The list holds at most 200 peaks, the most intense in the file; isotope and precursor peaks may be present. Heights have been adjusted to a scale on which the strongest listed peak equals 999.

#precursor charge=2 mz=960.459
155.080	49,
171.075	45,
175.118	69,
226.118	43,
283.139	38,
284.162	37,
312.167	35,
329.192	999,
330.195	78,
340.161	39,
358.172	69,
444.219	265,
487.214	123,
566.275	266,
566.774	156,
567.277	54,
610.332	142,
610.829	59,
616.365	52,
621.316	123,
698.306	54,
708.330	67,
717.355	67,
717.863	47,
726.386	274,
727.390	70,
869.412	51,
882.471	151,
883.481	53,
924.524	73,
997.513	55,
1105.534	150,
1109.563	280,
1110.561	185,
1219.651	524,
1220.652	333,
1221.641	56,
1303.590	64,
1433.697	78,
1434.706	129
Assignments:
- y1, 175.118
- y3, 329.192
- y4, 444.219
- y7, 726.386
- y9, 882.471
- y10, 997.513
- y16, 1433.697
- y16 2+, 717.355
- b4, 358.172
- b5, 487.214
- b8, 698.306
- y3-NH3, 312.167
- b3-H2O, 283.139
- b4-H2O, 340.161
- int. PG, 155.080
- int. PGA, 226.118
- y3 isotope, 330.195
- y16 2+ isotope, 717.863
- y7 isotope, 727.390
- y9 isotope, 883.481
- y16 isotope, 1434.706
Peptide: GDKGEPGGPGADGVPGKDGPR (90%)
Elemental formula: C79H126N26O30; Monoisotopic mass: 1918.9133 Da; Cleavages seen: 9 of 20; Protein: Collagen alpha-1(III) chain (COL3A1, P02461); Residues: 741-761; Order not shown by the fragments: G1-G4, P6-G8, P9-A11, G13-V14, P15-K17, G19-P20

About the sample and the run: organism=Homo sapiens. The study examines how intrinsic aging and photoaging change the proteomic composition of the human dermal extracellular matrix. Skin from six donors in two groups (likely young and aged) was sampled at the hip, the inner arm (sun-protected) and the forearm (sun-exposed). Each sample was split into sequential cellular, soluble ECM and insoluble ECM fractions, which were analysed separately. Conditions of this sample: material: skin, hip; extract: insoluble ECM fraction (CNBr digest). The proteins had been digested by trypsin. Measurements were performed with LTQ Orbitrap Velos as the instrument.